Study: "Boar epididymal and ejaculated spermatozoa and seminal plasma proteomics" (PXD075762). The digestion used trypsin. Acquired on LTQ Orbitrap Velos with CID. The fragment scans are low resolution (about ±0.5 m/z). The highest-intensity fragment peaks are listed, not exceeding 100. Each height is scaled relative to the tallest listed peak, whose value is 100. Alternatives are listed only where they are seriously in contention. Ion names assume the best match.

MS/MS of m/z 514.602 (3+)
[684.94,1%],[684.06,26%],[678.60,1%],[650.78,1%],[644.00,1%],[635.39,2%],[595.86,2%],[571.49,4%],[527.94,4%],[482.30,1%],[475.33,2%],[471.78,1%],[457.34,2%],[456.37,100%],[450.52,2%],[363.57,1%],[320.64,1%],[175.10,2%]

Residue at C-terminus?
Arginine [R].

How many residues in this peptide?
It has 12 residues.

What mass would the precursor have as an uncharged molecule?
1540.784 Da. Working: subtract the proton mass 1.00728 from the m/z, then multiply by 3.

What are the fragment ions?
* 635.39 = y10++
* 456.37 = b7++
* 571.49 = b9++ +QT
* 684.06 = b11++ +EP

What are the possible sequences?
[Acetyl]-MVPSWIRQTEPR
Certainty: 0.98

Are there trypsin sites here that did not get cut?
1 missed, following R7.

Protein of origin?
SAP domain-containing ribonucleoprotein (SARNP, A0A8D0IM80), residues 1 to 12.